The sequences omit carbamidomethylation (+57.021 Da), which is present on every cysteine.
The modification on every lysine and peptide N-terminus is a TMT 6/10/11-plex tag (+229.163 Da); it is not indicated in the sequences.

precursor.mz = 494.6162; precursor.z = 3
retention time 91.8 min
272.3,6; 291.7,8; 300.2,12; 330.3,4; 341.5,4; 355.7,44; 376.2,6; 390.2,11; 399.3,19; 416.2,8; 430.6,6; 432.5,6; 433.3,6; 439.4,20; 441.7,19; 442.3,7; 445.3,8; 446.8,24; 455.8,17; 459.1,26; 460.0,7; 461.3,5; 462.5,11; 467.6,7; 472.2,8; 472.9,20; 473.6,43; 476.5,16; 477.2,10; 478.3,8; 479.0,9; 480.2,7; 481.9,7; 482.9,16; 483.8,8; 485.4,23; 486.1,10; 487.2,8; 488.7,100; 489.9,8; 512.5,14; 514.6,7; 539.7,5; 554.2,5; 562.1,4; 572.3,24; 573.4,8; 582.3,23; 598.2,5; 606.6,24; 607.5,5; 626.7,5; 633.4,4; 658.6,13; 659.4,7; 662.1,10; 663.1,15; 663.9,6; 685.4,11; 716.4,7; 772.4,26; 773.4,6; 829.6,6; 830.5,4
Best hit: SQHQSLLGNIR (confident, 99%)
Chemical formula: C60[13C]4H109N20[15N]O19 | Mass error: -3.1 ppm | Matched intensity: 42% | Bond coverage: 6 of 10 | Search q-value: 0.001 | Peptide ends: one end was not made by the enzyme | Order taken from the database: S1-Q2, G8-R11
Peak annotations: 291.7 [b3^2] | 355.7 [b4^2] | 390.2 [b5-H2O^2] | 399.3 [b5^2] | 445.3 [b2] | 446.8 [b6-H2O^2] | 455.8 [b6^2] | 488.7 [prec-H2O^3] | 512.5 [b7^2] | 554.2 [a3] | 572.3 [y5] | 573.4 [y5 13C] | 582.3 [b3] | 685.4 [y6] | 772.4 [y7] | 773.4 [y7 13C]

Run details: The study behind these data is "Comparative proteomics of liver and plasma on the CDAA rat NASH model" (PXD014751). The sample originates from Rattus norvegicus. Recorded for this sample: strain: Han Wistar (RjHan:WI); time: 12 weeks on diet; diet: CDAA and CSAA animals mixed in one TMT plex. Protease: trypsin. Instrument used: Orbitrap Fusion Lumos. Fragmentation used: CID. Fragment masses are of low resolution, good to about 0.5 m/z.